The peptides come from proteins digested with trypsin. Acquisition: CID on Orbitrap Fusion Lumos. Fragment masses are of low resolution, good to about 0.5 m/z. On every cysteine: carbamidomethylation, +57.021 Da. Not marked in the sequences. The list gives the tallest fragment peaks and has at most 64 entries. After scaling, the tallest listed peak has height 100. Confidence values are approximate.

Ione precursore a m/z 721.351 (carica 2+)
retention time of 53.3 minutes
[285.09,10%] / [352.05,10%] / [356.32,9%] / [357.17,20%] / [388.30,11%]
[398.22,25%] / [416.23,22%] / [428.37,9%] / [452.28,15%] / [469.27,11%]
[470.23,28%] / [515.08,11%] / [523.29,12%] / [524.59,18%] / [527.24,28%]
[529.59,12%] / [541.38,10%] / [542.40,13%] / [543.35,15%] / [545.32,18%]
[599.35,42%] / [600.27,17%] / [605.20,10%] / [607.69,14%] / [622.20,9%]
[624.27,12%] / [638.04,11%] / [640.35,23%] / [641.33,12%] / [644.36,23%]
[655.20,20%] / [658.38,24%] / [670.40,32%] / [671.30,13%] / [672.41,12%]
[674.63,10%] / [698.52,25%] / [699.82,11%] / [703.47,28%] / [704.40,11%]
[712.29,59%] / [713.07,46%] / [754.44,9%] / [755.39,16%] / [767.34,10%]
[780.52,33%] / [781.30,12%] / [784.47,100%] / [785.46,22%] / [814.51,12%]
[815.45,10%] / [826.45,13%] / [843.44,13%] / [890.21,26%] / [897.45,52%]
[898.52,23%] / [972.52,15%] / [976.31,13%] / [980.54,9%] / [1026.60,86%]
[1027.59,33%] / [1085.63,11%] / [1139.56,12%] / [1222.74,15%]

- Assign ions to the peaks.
  285.09: b4-H2O; 357.17: y3; 388.30: a5; 398.22: b5-H2O; 416.23: b5; 452.28: y4-H2O; 470.23: y4; 527.24: b6-H2O; 545.32: b6; 599.35: y5; 600.27: y5 iso1; 640.35: b7-H2O; 641.33: b7-H2O iso1; 658.38: b7; 670.40: y6; 671.30: y6 iso1; 712.29: p-H2O++; 754.44: b8-H2O; 755.39: b8-NH3; 767.34: y7-NH3; 784.47: y7; 785.46: y7 iso1; 826.45: b9-NH3; 843.44: b9; 897.45: y8; 898.52: y8 iso1; 972.52: b10; 1026.60: y9; 1027.59: y9 iso1; 1085.63: b11; 1139.56: y10; 1222.74: b12

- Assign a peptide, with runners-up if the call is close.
  SGASIELNAELHSN
Match confidence: 99%

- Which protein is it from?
  2,3,4,5-tetrahydropyridine-2,6-dicarboxylate N-succinyltransferase (dapD, A0A9X5R0T3), residues 302 to 315; the same sequence is also encoded elsewhere (other genes: 1).

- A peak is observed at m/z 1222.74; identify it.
  m/z 1222.74 is identified as b12, representing the first 12 residues (SGASIELNAELH), charge 1+.

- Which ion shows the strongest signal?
  At m/z 784.47 the ion is y7, which denotes the last 7 residues (NAELHSN), charge 1+.

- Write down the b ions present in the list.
  b5, b6, b7, b9, b10, b11 and b12.